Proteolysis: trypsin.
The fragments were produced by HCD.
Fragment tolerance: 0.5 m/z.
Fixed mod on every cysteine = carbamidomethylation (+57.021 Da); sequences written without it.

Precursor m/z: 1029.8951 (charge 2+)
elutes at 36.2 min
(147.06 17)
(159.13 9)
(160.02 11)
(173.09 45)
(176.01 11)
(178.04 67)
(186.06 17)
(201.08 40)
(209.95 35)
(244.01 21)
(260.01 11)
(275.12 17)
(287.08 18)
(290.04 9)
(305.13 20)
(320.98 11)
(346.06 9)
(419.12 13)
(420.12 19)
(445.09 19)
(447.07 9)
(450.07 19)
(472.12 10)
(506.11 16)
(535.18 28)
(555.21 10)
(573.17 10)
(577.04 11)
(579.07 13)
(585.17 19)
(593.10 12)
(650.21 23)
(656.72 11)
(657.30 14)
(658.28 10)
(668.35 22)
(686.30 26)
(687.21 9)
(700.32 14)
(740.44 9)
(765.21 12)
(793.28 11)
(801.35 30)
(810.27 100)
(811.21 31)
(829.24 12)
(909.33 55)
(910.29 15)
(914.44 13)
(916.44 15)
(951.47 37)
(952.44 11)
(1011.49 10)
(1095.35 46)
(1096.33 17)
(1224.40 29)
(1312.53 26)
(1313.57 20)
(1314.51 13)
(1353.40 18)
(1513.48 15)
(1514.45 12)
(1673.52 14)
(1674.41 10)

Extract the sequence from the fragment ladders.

Precursor: m/z 1029.8951; charge: 2+; neutral mass: 2057.776 Da.

y series read C-terminus first; origin at water plus a proton (19.018):
y1 147.06: +128.04 = K/Q
y3 305.13: +158.07 = a gap consistent with A + S, or G + T
y4 420.12: +114.99 = D
y5 535.18: +115.06 = D
y6 650.21: +115.03 = D
y7 810.27: +160.06 = C(+57.02)
y8 909.33: +99.06 = V
y9 1095.35: +186.02 = W
y10 1224.40: +129.05 = E
y11 1353.40: +129.00 = E
y12 1513.48: +160.08 = C(+57.02)
y13 1673.52: +160.04 = C(+57.02)
Last y ion to whole peptide (MH+): 385.26 = a gap, left open

Combined: (385.26 Da)CCEEWVCDDD(158.07 Da)(K/Q). These steps give only the mass of each gap.

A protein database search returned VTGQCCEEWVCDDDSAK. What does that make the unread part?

Gap 385.26 -> VTGQ (385.196)
Gap 158.07 -> SA (158.069)
Its calculated mass is 2057.776 Da, and the precursor gives 2057.776.

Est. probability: 99%
Explained peaks: [(147.06, "y1"), (159.13, "W immonium"), (173.09, "a2"), (201.08, "b2"), (287.08, "y3-H2O"), (305.13, "y3"), (420.12, "y4"), (535.18, "y5"), (650.21, "y6"), (668.35, "y11-H2O++"), (793.28, "y7-NH3"), (810.27, "y7"), (811.21, "y7 isotope"), (909.33, "y8"), (910.29, "y8 isotope"), (1095.35, "y9"), (1096.33, "y9 isotope"), (1224.40, "y10"), (1353.40, "y11"), (1513.48, "y12"), (1514.45, "y12 isotope"), (1673.52, "y13"), (1674.41, "y13 isotope")]